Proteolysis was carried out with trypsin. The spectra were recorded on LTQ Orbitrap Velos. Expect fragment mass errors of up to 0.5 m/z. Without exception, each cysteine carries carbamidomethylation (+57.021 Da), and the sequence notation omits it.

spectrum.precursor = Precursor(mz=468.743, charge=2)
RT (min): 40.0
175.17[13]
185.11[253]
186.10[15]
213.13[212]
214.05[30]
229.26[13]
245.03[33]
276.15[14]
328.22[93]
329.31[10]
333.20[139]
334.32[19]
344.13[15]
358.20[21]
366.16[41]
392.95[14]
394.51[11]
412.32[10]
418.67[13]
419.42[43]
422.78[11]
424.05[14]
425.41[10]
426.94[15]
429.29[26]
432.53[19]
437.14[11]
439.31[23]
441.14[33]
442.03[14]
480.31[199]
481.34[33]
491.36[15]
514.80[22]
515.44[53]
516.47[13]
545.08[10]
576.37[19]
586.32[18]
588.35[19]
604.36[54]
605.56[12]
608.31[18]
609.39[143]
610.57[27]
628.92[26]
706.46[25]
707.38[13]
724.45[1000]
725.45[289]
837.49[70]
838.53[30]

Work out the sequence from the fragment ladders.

For the precursor at m/z 468.743 in charge state 2+, the neutral mass is 935.471 Da.

Here is the y series, read from the C-terminus and starting from water plus a proton (19.018):
y? 333.20: +314.18 = a gap (could be K/Q + W, in either order)
y? 480.31: +147.11 = F
y? 609.39: +129.08 = E
y? 724.45: +115.06 = D
y? 837.49: +113.04 = L/I
Mass difference, last y ion to MH+: 98.99 = V

b ions, from the N-terminus, starting at a proton (1.007):
b2 213.13: +212.12 = a gap (could be D + P, or L/I + V, in either order)
b3 328.22: +115.09 = D
b5 604.36: +276.14 = a gap (could be E + F, or E + M(+15.99), or L/I + Y, in either order)
Last b ion to MH+ minus water: 314.11 = a gap (could be K/Q + W, in either order)

What the steps support is VLDEF(314.18 Da); they leave the rest open. Leu and Ile weigh the same, so both are written L.

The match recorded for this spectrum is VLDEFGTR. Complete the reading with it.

GTR weighs 314.170, for the gap of 314.18.
The peptide's calculated mass is 935.471 Da.

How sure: 99%
Identified fragments:
- 333.20: y3
- 480.31: y4
- 609.39: y5
- 724.45: y6
- 837.49: y7
- 419.42: y7 2+
- 213.13: b2
- 328.22: b3
- 604.36: b5
- 706.46: y6-H2O
- 439.31: b4-H2O
- 185.11: a2
- 429.29: a4
- 481.34: y4 13C
- 610.57: y5 13C
- 725.45: y6 13C
- 838.53: y7 13C